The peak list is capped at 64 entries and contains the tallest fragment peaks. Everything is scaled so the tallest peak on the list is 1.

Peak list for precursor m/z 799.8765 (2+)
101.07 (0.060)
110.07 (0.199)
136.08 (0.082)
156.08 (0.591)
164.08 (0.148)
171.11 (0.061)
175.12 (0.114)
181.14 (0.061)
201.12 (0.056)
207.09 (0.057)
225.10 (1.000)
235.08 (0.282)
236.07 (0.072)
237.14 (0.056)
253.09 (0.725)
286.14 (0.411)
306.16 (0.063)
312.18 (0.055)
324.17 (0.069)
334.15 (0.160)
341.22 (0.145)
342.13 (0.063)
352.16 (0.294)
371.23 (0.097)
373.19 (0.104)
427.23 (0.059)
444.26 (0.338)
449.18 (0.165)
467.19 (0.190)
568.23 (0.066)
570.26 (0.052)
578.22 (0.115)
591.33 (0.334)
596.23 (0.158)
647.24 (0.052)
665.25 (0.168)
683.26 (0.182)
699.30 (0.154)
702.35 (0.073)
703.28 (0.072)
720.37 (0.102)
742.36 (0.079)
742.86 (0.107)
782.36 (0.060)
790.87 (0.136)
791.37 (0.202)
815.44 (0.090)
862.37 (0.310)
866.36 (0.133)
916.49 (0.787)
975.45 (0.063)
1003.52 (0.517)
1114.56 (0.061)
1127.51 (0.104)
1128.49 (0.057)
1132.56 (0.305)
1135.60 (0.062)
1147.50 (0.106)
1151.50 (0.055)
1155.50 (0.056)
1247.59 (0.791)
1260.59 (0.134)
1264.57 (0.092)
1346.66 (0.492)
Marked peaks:
  175.12 y1 +R
  444.26 y4 +PAT
  591.33 y5 +F
  720.37 y6 +E
  916.49 y8 +PV
  1003.52 y9 +S
  1132.56 y10 +E
  1247.59 y11 +D
  1346.66 y12 +V
  742.36 y13++ +H
  253.09 b2 +N(deam)H
  352.16 b3 +V
  467.19 b4 +D
  596.23 b5 +E
  683.26 b6 +S
  1155.50 b10
  427.23 y4-NH3
  702.35 y6-H2O
  1114.56 y10-H2O
  235.08 b2-H2O
  236.07 b2-NH3
  334.15 b3-H2O
  449.18 b4-H2O
  578.22 b5-H2O
  665.25 b6-H2O
  225.10 a2
  324.17 a3
  568.23 a5
  1127.51 a10
  790.87 prec-H2O++
  791.37 prec-NH3++
  237.14 int(HV)
  110.07 immonium H
  742.86 y13++ M+1
Peptide candidates:
  N(deam)HVDESPVEFPATR 99%
PTMs: deamidation on N1
Formula: C69H103N19O25
Error: +0.7 ppm
Matched intensity: 71%
Measured neutral mass: 1597.738 Da
Residues whose order the peaks leave open: P7-V8, P11-T13

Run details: The specimen is from Homo sapiens. Digestion: trypsin. Peptides were fragmented with HCD.